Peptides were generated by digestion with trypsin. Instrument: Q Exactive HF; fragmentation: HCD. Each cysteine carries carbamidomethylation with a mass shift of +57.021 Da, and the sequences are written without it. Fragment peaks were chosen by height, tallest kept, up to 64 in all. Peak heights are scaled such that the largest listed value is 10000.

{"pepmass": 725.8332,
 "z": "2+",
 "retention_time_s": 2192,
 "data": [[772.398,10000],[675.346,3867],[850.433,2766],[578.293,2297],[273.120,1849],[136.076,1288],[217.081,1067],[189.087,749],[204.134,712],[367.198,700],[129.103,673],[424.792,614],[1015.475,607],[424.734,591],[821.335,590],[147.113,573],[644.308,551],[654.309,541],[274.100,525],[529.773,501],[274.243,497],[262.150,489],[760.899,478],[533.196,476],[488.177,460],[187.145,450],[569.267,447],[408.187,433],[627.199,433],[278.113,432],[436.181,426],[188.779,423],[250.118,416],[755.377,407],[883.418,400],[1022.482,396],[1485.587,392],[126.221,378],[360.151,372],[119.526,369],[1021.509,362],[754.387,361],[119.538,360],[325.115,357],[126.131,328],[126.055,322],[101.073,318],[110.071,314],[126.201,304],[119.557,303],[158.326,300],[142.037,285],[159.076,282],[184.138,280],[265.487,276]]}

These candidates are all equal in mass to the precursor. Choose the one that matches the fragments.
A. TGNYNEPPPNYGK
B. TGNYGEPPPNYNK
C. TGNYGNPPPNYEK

Candidate A: TGNYNEPPPNYGK.

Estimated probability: 0.99
Identified fragments:
- y1-H2O, 129.103
- imm(Y), 136.076
- y1, 147.113
- b2, 159.076
- y2, 204.134
- int. NY-CO, 250.118
- b3, 273.120
- int. NY, 278.113
- y3, 367.198
- a4, 408.187
- b4, 436.181
- b5-NH3, 533.196
- int. PPPNY, 569.267
- y5, 578.293
- y6, 675.346
- y7-NH3, 755.377
- y7, 772.398
- y9, 1015.475